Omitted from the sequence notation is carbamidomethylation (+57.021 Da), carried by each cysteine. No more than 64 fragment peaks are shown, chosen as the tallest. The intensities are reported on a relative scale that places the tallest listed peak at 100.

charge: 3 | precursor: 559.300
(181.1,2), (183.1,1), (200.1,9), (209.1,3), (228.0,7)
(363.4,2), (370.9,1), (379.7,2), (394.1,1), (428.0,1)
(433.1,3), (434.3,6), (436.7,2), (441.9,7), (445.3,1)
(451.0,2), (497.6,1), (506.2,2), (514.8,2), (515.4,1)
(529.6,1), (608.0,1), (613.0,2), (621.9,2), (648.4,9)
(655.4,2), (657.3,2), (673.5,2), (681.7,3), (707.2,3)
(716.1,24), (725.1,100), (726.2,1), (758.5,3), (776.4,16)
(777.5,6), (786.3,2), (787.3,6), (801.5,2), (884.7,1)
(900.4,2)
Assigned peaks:
434.3: y4+
648.4: y6+
776.4: y7+
681.7: y12++
725.1: y13++
228.0: b2+
787.3: b7+
900.4: b8+
451.0: b8++
379.7: y7-H2O++
716.1: y13-H2O++
441.9: b8-H2O++
613.0: b11-H2O++
200.1: a2+
777.5: y7+ M+1
Match: NISKDQTLQTIASEK (firm)
Modifications: none
Bond coverage: 6 of 14
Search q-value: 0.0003
Taxon: Bacillus subtilis
Residues the ladder does not order: N1-I2, K4-T7, T10-I11, A12-K15

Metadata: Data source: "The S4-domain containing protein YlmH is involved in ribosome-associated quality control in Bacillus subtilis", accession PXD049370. Sample species: Bacillus subtilis subsp. subtilis str. 168. Conditions of this sample: strain: 168; material: cells; medium: LB; extract: anti-FLAG affinity pull-down, in-gel tryptic digest. Enzyme used for proteolysis: trypsin. The experiment used Q Exactive Plus as its mass spectrometer. Low-resolution MS/MS; allow 0.5 m/z on fragment masses.